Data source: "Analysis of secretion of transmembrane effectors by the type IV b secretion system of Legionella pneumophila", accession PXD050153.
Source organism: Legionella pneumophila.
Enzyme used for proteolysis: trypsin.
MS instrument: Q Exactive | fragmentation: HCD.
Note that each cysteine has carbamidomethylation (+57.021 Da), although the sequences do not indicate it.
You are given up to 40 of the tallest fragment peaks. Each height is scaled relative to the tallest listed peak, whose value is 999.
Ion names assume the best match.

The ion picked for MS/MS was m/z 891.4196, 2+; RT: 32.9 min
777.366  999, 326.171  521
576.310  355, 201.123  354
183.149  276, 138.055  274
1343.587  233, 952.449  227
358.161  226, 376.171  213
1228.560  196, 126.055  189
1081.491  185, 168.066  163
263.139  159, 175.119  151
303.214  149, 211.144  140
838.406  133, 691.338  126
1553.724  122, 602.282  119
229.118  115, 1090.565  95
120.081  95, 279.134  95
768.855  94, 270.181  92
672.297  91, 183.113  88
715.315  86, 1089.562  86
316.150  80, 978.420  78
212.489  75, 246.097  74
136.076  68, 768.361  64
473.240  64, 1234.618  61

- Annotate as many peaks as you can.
  175.119 -> y1, 303.214 -> y2, 576.310 -> y5, 691.338 -> y6, 838.406 -> y7, 952.449 -> y8, 1081.491 -> y9, 1228.560 -> y10, 1343.587 -> y11, 672.297 -> y11^2+, 1553.724 -> y13, 777.366 -> y13^2+, 229.118 -> b2, 326.171 -> b3, 768.361 -> y13-H2O^2+, 768.855 -> y13-NH3^2+, 201.123 -> a2, 183.149 -> internal PL-CO, 211.144 -> internal PL, 473.240 -> internal PLDF, 602.282 -> internal PLDFE, 120.081 -> imm. F

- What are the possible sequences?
  EVPLDFENFDGSEKR (prob. 99%)